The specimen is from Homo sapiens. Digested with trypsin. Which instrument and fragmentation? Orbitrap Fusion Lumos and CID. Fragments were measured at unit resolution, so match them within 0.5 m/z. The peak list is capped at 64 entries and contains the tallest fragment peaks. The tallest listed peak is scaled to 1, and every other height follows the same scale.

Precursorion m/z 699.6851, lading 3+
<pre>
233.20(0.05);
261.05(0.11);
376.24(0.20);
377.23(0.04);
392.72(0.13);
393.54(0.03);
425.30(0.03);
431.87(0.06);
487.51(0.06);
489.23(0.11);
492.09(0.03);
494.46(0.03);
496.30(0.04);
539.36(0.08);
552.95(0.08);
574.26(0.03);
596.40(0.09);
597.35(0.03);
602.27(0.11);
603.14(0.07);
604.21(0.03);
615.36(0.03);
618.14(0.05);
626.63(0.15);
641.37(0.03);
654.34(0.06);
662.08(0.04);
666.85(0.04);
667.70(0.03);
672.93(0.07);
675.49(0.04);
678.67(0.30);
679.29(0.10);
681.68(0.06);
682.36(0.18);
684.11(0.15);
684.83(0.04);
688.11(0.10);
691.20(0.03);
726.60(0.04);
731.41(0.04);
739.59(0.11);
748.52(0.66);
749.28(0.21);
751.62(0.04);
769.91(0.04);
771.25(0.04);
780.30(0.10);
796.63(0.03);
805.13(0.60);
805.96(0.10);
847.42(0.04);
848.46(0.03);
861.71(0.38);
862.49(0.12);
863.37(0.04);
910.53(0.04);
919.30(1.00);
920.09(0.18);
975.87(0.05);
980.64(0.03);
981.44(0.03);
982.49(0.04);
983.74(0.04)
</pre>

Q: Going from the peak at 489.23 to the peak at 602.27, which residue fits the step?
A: The gap is 113.04, which matches leucine or isoleucine (L/I), residue mass 113.08.

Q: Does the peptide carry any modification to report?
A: Yes, list oxidation on M1 and a TMT 6/10/11-plex tag on K15.

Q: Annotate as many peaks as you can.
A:
* 919.30 = y13^2
* 748.52 = y10^2
* 805.13 = y11^2
* 861.71 = y12^2 or b14^2
* 376.24 = y1
* 684.11 = y9^2
* 626.63 = y8^2
* 862.49 = y5
* 739.59 = y10-H2O^2
* 261.05 = b2
* 602.27 = b5
* 489.23 = b4
* 780.30 = b13^2
* 596.40 = y3
* 552.95 = y7^2
* 539.36 = y2
* 233.20 = a2
* 496.30 = y6^2
* 731.41 = b6
* 863.37 = y5 M+1
* 377.23 = y1 M+1
* 597.35 = y3 M+1

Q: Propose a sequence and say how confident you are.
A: M[Oxidation]LDLLEDFLEHEGYK[TMT6plex] [99%]

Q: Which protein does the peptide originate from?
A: Chromodomain-helicase-DNA-binding protein 4 (CHD4, Q14839), residues 1078 to 1092.

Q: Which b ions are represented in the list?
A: b2, b4, b5, b6 and b13.